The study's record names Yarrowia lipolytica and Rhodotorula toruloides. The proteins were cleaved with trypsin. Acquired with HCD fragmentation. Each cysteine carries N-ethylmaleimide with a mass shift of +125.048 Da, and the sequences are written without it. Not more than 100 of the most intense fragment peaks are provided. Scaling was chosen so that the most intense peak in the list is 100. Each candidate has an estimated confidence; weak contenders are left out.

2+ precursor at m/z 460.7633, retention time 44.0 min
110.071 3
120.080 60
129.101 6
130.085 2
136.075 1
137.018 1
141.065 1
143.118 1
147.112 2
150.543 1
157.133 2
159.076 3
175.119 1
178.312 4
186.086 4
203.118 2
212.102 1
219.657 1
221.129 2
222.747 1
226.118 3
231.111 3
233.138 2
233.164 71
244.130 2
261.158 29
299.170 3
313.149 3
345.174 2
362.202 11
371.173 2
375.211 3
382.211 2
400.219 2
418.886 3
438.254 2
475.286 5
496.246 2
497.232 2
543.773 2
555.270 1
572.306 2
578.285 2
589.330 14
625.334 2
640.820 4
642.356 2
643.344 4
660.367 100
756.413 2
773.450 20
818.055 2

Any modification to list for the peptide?
No.

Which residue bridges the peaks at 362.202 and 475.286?
The residue mass of leucine or isoleucine (L/I) is 113.084, which matches the gap of 113.084.

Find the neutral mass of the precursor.
919.512 Da, where the mass equals 2 times (m/z − 1.00728).

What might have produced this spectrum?
1) FLANLTNK - firm

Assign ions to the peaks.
{"imm(F)": 120.08, "y1-H2O": 129.10, "y1-NH3": 130.09, "y1": 147.11, "internal AN": 186.09, "a2": 233.16, "y2-NH3": 244.13, "b2": 261.16, "internal LAN": 299.17, "y3-NH3": 345.17, "y3": 362.20, "internal ANLT": 400.22, "y4": 475.29, "y5-NH3": 572.31, "y5": 589.33, "b6-H2O": 642.36, "b6-NH3": 643.34, "b6": 660.37, "b7-H2O": 756.41, "y7": 773.45}

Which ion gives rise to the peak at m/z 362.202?
What appears at m/z 362.202 is y3, namely the last 3 residues (TNK), charge 1+.